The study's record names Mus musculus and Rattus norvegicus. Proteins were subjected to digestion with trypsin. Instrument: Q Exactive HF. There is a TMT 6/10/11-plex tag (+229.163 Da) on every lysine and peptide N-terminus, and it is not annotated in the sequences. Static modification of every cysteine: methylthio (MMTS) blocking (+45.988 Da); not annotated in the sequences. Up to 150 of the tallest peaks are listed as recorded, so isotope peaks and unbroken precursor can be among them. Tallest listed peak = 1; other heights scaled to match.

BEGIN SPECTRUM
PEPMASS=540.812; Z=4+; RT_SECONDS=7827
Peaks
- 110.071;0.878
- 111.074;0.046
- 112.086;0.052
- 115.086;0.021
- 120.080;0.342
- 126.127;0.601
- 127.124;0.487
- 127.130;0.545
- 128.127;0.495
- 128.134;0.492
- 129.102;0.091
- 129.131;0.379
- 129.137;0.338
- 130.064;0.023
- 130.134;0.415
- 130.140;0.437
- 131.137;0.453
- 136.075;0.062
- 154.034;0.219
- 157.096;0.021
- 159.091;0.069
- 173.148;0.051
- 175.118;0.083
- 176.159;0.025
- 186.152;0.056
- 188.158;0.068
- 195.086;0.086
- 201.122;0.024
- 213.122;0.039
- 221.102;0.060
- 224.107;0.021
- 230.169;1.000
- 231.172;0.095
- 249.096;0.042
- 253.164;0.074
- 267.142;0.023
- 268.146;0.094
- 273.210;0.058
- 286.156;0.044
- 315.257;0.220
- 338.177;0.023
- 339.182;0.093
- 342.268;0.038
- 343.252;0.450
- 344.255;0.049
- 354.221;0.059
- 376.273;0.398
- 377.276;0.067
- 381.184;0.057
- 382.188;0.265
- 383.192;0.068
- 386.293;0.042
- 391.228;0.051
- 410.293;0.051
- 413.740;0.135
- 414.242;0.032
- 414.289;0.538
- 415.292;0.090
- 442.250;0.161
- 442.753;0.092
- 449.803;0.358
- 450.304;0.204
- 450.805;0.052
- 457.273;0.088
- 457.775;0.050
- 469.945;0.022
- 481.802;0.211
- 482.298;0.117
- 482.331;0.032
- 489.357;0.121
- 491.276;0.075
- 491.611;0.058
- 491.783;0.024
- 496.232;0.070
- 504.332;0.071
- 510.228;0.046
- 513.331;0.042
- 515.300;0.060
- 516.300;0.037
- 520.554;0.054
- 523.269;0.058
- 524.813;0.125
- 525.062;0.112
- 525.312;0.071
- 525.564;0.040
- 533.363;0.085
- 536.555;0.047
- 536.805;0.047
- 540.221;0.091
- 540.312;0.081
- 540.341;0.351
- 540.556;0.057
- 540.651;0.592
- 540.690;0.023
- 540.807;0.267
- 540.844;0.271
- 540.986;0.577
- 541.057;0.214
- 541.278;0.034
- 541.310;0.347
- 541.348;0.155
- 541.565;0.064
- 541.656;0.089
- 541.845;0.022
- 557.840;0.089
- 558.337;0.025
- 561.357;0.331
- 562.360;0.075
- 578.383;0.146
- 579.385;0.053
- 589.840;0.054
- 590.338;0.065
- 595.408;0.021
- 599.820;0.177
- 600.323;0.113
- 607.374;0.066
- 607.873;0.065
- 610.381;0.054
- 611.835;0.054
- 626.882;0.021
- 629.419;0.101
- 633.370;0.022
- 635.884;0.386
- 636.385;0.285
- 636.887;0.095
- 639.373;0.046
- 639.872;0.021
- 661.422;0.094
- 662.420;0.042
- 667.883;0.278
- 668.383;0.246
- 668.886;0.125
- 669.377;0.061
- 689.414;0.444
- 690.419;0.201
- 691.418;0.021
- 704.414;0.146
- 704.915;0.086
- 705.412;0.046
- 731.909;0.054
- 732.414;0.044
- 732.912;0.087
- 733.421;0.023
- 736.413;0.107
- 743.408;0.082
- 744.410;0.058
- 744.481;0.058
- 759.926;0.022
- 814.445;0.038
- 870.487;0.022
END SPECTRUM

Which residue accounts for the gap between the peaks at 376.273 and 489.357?
The difference is 113.084, which corresponds to leucine or isoleucine (L/I), residue mass 113.084.

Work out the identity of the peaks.
y1+ +K 376.273; y2+ +L 489.357; y6++ 481.802; y8++ +TD 589.840; y9++ +V 639.373; y10++ +G 667.883; y11++ +H 736.413; y11+++ 491.276; b1+ +I 343.252; b2+ +A 414.289; b3+ +F 561.357; b4+ +Q 689.414; b5++ +H 413.740; b6++ +G 442.250; b9++ +VTD 599.820; y4-CH4SO+ 629.419; y6-CH4SO++ 449.803; y8-CH4SO++ 557.840; y9-CH4SO++ 607.374; y10-CH4SO++ 635.884; y11-CH4SO++ 704.414; a1+ 315.257; a2+ 386.293; a3+ 533.363; a4+ 661.422; prec-CH4SO++++ 524.813; prec-NH3++++ 536.555; prec++++ 540.807; internal GV-CO 129.102; internal GV 157.096; internal HG 195.086; internal VT 201.122; Imm-H 110.071; Imm-R-NH3 112.086; Imm-F 120.080; whole tag 230.169; reporter 126.127; reporter 127.124; reporter 127.130; reporter 128.127; reporter 128.134; reporter 129.131; reporter 129.137; reporter 130.134; reporter 130.140; reporter 131.137; Imm-H iso1 111.074; whole tag iso1 231.172; b1+ iso1 344.255; y1+ iso1 377.276; b5++ iso1 414.242; b2+ iso1 415.292; b6++ iso1 442.753; y6-CH4SO++ iso1 450.304; y6-CH4SO++ iso2 450.805; y11+++ iso1 491.611; prec-CH4SO++++ iso1 525.062; prec-CH4SO++++ iso2 525.312; prec-CH4SO++++ iso3 525.564; prec-NH3++++ iso1 536.805; prec++++ iso1 541.057; prec++++ iso2 541.310; prec++++ iso3 541.565; y8-CH4SO++ iso1 558.337; b3+ iso1 562.360; y8++ iso1 590.338; b9++ iso1 600.323; y9-CH4SO++ iso1 607.873; y10-CH4SO++ iso1 636.385; y10-CH4SO++ iso2 636.887; y9++ iso1 639.872; a4+ iso1 662.420; y10++ iso1 668.383; y10++ iso2 668.886; b4+ iso1 690.419; b4+ iso2 691.418; y11-CH4SO++ iso1 704.915; y11-CH4SO++ iso2 705.412

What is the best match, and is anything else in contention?
IAFQHGVTDLRGM(ox)LK (very strong)

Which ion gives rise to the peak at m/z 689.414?
mz=689.414; ion=b4+; description=the first 4 residues (IAFQ), charge 1+

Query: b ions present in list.
b1, b2, b3, b4, b5, b6 and b9.

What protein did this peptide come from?
Myosin-binding protein C, cardiac-type (Mybpc3, P56741, Rattus norvegicus), residues 337 to 351; the same sequence is also encoded elsewhere (other genes: 1).

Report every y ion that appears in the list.
y1, y2, y6, y8, y9, y10 and y11.